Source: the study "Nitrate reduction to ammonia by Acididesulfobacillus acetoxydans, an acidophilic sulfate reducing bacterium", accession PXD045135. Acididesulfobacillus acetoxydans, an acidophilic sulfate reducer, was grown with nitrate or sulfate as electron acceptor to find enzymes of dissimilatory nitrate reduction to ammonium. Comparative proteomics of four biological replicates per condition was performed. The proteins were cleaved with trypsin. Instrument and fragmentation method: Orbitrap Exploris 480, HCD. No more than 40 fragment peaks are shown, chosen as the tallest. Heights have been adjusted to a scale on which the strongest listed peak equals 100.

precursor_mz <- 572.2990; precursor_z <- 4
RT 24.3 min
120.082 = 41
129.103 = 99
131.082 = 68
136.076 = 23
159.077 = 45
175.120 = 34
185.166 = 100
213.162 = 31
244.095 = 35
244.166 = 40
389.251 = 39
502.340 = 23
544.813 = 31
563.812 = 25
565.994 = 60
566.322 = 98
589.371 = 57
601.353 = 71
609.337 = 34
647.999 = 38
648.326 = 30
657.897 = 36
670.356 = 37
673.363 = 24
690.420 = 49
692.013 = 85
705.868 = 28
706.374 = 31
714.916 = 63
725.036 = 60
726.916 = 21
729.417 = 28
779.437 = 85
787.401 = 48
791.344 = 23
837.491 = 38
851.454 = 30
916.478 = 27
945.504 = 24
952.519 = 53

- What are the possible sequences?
  IVDQEKYASGDKDFTSILTR - confident, 99%

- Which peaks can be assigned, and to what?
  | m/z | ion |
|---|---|
| 120.08 | Imm-F |
| 131.08 | internal AS-CO |
| 136.08 | Imm-Y |
| 159.08 | internal AS |
| 175.12 | y1 |
| 185.17 | a2 |
| 213.16 | b2 |
| 244.10 | internal DQ |
| 389.25 | y3 |
| 502.34 | y4 |
| 589.37 | y5 |
| 670.36 | y12²⁺ |
| 690.42 | y6 |
| 692.01 | y18³⁺ |
| 705.87 | y13²⁺ |
| 706.37 | y13²⁺ M+1 |
| 725.04 | y19³⁺ |
| 787.40 | y14²⁺ |
| 837.49 | y7 |
| 851.45 | y15²⁺ |
| 952.52 | y8 |

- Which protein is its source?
  Extracellular ligand-binding receptor (DEACI_0435, A0A8S0XAH4), residues 208 to 227.

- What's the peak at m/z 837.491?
  m/z 837.491 is y7: the last 7 residues (FTSILTR), charge 1+.

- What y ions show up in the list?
  y1, y3, y4, y5, y6, y7, y8, y12, y13, y14, y15, y18 and y19.

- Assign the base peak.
  The ion a2 gives the peak at m/z 185.166; it corresponds to the first 2 residues (IV), charge 1+, minus CO.